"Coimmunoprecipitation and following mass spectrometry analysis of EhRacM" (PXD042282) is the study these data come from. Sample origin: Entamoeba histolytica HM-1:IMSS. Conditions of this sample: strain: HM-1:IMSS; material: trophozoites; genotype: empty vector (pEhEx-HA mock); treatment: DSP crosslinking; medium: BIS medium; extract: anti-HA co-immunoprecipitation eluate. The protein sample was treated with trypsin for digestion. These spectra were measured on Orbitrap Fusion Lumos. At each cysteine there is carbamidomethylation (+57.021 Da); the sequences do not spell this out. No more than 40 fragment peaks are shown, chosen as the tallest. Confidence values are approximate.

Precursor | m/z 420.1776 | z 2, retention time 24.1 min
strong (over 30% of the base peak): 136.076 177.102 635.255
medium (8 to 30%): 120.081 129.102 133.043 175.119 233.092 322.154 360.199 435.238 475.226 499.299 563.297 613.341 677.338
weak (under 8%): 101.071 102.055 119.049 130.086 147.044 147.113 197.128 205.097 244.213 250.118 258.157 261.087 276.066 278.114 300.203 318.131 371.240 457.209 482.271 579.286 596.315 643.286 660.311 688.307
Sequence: GFCDGGAR - confident
Chemical formula: C33H50N12O12S
Mass error: +1.7 ppm
Matched intensity: 38%
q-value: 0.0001
Organism: Entamoeba histolytica
Neutral mass: 838.341 Da
Order not fixed by the main ion series: G1-F2, G5-A7
Annotated peaks:
175.119  y1
360.199  y4
475.226  y5
635.255  y6
318.131  y6²⁺
205.097  b2
177.102  a2
120.081  F immonium
133.043  C(cam) immonium